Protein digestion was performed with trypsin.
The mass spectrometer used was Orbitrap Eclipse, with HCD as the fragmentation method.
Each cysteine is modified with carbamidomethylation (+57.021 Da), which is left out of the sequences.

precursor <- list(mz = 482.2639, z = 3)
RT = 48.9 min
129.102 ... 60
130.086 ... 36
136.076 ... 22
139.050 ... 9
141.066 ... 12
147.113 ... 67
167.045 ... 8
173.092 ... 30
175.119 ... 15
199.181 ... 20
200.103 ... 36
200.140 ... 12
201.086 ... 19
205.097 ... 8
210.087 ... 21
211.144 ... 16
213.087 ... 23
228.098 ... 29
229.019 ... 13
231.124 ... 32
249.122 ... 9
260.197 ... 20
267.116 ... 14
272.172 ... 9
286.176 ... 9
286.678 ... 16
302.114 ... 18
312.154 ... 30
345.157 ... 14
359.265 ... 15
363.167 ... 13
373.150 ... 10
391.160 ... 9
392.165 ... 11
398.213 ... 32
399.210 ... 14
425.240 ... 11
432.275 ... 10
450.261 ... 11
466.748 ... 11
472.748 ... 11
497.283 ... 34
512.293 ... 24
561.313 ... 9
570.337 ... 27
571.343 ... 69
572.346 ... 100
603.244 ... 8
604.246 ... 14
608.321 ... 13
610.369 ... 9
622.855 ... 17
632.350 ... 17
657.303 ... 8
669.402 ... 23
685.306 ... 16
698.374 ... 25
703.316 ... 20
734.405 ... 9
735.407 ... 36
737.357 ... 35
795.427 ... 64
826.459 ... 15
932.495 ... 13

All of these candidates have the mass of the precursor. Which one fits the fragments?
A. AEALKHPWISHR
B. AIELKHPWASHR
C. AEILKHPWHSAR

Candidate A, AEALKHPWISHR. A count of matched b and y ions gives 10 for A, 2 for B and 3 for C.

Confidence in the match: 99%
Annotation:
ion	m/z
y1+ +R	175.119
y3+ +SH	399.210
y4+ +I	512.293
y5+ +W	698.374
y6+ +P	795.427
y6++	398.213
y7+ +H	932.495
y7++	466.748
y10++ +ALK	622.855
b2+ +AE	201.086
b6-H2O+	632.350
a2+	173.092